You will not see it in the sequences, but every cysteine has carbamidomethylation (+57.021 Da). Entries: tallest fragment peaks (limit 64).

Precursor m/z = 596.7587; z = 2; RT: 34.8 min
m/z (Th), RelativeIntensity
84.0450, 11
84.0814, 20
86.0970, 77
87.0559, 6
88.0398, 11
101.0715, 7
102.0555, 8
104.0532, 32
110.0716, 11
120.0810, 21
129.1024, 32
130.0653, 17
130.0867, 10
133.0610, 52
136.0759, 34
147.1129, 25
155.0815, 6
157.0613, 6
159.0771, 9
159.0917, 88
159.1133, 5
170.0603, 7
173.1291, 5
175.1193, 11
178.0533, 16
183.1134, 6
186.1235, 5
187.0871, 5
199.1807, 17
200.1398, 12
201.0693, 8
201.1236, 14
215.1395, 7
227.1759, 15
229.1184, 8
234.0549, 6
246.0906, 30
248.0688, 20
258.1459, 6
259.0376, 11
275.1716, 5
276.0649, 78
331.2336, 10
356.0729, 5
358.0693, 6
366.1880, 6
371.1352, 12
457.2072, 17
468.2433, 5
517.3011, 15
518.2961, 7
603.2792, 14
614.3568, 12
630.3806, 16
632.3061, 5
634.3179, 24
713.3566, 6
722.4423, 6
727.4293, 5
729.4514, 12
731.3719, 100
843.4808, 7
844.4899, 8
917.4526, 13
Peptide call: DCWPPFDQK
Estimated confidence: almost certain, 99%
Modified residues: only the fixed ones; Calculated mass: 1191.5019 Da; Precursor mass error: +0.8 ppm; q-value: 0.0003; Precursor neutral mass: 1191.503 Da
Peak identities: 147.11 -> y1, 275.17 -> y2, 634.32 -> y5, 731.37 -> y6, 366.19 -> y6++, 917.45 -> y7, 276.06 -> b2, 129.10 -> y1-H2O, 130.09 -> y1-NH3, 258.15 -> y2-NH3, 713.36 -> y6-H2O, 88.04 -> a1, 248.07 -> a2, 457.21 -> PPFD internal, 84.05 -> Q-NH3 immonium, 84.08 -> K-NH3 immonium, 101.07 -> Q immonium, 120.08 -> F immonium, 159.09 -> W immonium

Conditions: Sample: Mus musculus. The sample: strain: B16F10; material: cells; genotype: stable expression of TurboID-MFN2; extract: streptavidin pull-down of biotinylated proteins. Protein digestion was performed with trypsin. How were the spectra acquired? On Q Exactive, using HCD.